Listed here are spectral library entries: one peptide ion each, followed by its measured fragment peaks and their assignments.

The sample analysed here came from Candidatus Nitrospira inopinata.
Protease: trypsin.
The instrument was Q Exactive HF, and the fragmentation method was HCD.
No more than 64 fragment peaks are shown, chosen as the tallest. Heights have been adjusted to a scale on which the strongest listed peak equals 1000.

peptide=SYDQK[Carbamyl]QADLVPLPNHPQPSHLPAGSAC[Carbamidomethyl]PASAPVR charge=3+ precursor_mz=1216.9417
251.103 = 71 (b2+), 283.141 = 29, 349.163 = 43 (int. PNH)
366.131 = 44 (b3+), 371.242 = 35 (y3+), 383.157 = 31
435.236 = 31 (int. PSHL), 494.188 = 64 (b4+), 511.216 = 31
531.305 = 33, 559.300 = 78 (int. PLPNH), 574.276 = 29 (int. PNHPQ)
622.286 = 28, 648.262 = 56 (b5-NH3+), 660.347 = 55 (int. PQPSHL)
665.290 = 48 (b5+), 697.401 = 59 (y7+), 750.340 = 32
784.413 = 42, 837.925 = 41 (y17++), 857.432 = 31 (y8+)
936.406 = 37, 950.480 = 112 (y19++), 1008.505 = 33
1019.012 = 40 (y20++), 1019.509 = 63 (y20++ iso1), 1049.490 = 28
1072.525 = 51 (y11+), 1075.466 = 30 (b9-NH3+), 1105.551 = 39
1116.046 = 38 (y22-NH3++), 1124.558 = 274 (y22++), 1125.059 = 455 (y22++ iso1)
1143.559 = 27 (y12+), 1148.559 = 79 (b20++), 1174.566 = 33
1181.597 = 32, 1183.610 = 26, 1187.611 = 43
1196.121 = 116, 1196.938 = 27, 1200.599 = 42
1202.612 = 31, 1202.939 = 159, 1209.110 = 76
1211.607 = 30, 1218.641 = 60, 1221.119 = 58 (y24-NH3++)
1229.627 = 527 (y24++), 1230.129 = 1000 (y24++ iso1), 1240.613 = 544 (y13+)
1279.160 = 98 (y25++), 1279.663 = 187 (y25++ iso1), 1305.620 = 33
1335.707 = 98 (y26++), 1353.699 = 88 (y14+), 1393.217 = 60 (y27++)
1393.718 = 153 (y27++ iso1), 1428.734 = 85 (y28++), 1429.237 = 178 (y28++ iso1)
1484.255 = 75 (y29-NH3++), 1492.758 = 43 (y29++), 1674.845 = 111 (y17+)
1899.952 = 147 (y19+)
Match confidence: 90%

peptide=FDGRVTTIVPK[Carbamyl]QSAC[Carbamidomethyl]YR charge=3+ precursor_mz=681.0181
175.119 = 581 (y1+), 178.054 = 270, 181.109 = 103
201.124 = 96, 209.104 = 179, 210.026 = 204
224.140 = 82, 225.124 = 99, 242.150 = 302
252.135 = 85, 269.161 = 161, 272.124 = 160
400.218 = 113, 419.193 = 103, 420.197 = 125
431.744 = 99, 505.249 = 221, 518.239 = 276 (y8-NH3++)
526.752 = 438 (y8++), 527.951 = 175, 557.823 = 369
569.249 = 102 (y4+), 601.833 = 84, 602.327 = 106
622.344 = 188, 656.283 = 350 (y5+), 659.347 = 143
661.369 = 124, 662.365 = 185, 666.664 = 338
672.345 = 97, 673.324 = 99, 686.865 = 376
705.378 = 129, 715.412 = 89, 727.448 = 103
736.400 = 1000, 759.380 = 110 (b7-H2O+), 767.314 = 112 (y6-NH3+)
777.391 = 262 (b7+), 784.342 = 634 (y6+), 791.916 = 256
798.422 = 86, 799.429 = 164, 800.430 = 280
846.446 = 111, 856.972 = 248, 862.481 = 217 (a8+)
870.459 = 108, 890.475 = 657 (b8+), 895.444 = 200
914.452 = 92, 930.964 = 156, 938.414 = 94 (y7-NH3+)
941.501 = 150, 942.505 = 163, 943.957 = 96
955.442 = 108 (y7+), 961.550 = 323 (a9+), 963.530 = 387
989.543 = 568 (b9+), 1009.489 = 309, 1035.468 = 352 (y8-NH3+)
1052.496 = 491 (y8+)
Match confidence: 90%

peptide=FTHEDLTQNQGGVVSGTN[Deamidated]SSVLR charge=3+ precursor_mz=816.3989
175.119 = 205 (y1+), 178.054 = 187, 183.113 = 54
187.108 = 52 (int. VS), 200.140 = 79, 210.026 = 136
226.083 = 86, 230.114 = 47 (int. TQ), 243.109 = 112 (int. QN)
288.203 = 49 (y2+), 472.587 = 103, 474.304 = 49 (y4+)
515.227 = 59 (b4+), 543.748 = 55 (b9++), 545.331 = 191
561.337 = 262 (y5+), 627.775 = 71 (b11-NH3++), 630.254 = 132 (b5+)
636.294 = 46 (b11++), 655.791 = 52 (b12-H2O++), 656.286 = 72 (b12-NH3++)
664.797 = 60 (b12++), 676.364 = 98 (y6+), 707.874 = 48
708.377 = 89, 715.342 = 47 (a6+), 743.336 = 175 (b6+)
773.447 = 95, 777.412 = 105 (y7+), 795.367 = 54
799.356 = 54, 799.447 = 55, 800.368 = 89
804.779 = 61, 808.359 = 81, 810.123 = 110
810.454 = 213, 826.375 = 117 (b7-H2O+), 833.450 = 105
834.433 = 466 (y8+), 844.385 = 115 (b7+), 856.975 = 66
857.471 = 78, 903.457 = 78 (y9-H2O+), 920.482 = 209
921.466 = 1000 (y9+), 954.429 = 67 (b8-H2O+), 963.528 = 162
972.441 = 101 (b8+), 1002.527 = 59 (y10-H2O+), 1010.576 = 102
1019.551 = 109, 1020.535 = 725 (y10+), 1086.486 = 80 (b9+)
1088.620 = 76, 1101.607 = 46, 1110.123 = 118
1119.607 = 72 (y11+), 1176.627 = 104 (y12+), 1233.647 = 253 (y13+)
1246.590 = 130, 1311.560 = 68 (b12-NH3+), 1328.587 = 117 (b12+)
1427.651 = 52 (b13+)
Match confidence: 99%

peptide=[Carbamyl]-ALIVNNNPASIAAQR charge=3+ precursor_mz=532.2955
115.051 = 162 (b1+), 120.081 = 36, 127.087 = 36
141.102 = 54 (int. PA-CO), 157.134 = 108 (int. IA-CO), 169.098 = 87 (int. PA)
173.129 = 62, 175.119 = 200 (y1+), 184.072 = 43
185.129 = 92 (int. IA), 185.165 = 102 (int. IV-CO), 199.181 = 78 (int. LI-CO)
200.140 = 141 (a2+), 201.099 = 44 (int. NN-CO), 212.067 = 97
213.160 = 50 (int. IV), 214.119 = 124 (int. VN), 227.176 = 44 (int. LI)
228.135 = 1000 (b2+), 229.094 = 234 (int. NN), 238.119 = 37
286.152 = 53 (y2-NH3+), 298.213 = 39, 303.178 = 69 (y2+)
303.419 = 52, 309.084 = 44, 313.224 = 96 (a3+)
326.110 = 84, 327.203 = 32 (int. IVN), 328.162 = 63 (int. VNN)
341.219 = 318 (b3+), 343.137 = 111 (int. NNN), 357.189 = 33 (y3-NH3+)
374.216 = 259 (y3+), 380.156 = 47, 397.184 = 53 (int. NNPA)
398.228 = 33 (y8-H2O++), 407.233 = 109 (y8++), 408.152 = 56
425.179 = 78, 440.288 = 74 (b4+), 442.205 = 80 (int. VNNN)
445.253 = 582 (y4+), 447.229 = 41, 510.272 = 34
522.235 = 41, 538.263 = 60, 555.289 = 76
558.337 = 283 (y5+), 593.269 = 31, 645.369 = 990 (y6+)
651.349 = 33 (b6-NH3+), 668.374 = 69 (b6+), 716.406 = 229 (y7+)
739.413 = 32, 782.416 = 42 (b7+), 795.449 = 72 (y8-H2O+)
813.459 = 973 (y8+), 927.500 = 138 (y9+), 1041.545 = 92 (y10+)
1052.512 = 33, 1138.561 = 31 (y11-NH3+), 1155.585 = 56 (y11+)
1166.560 = 67
Match confidence: 85%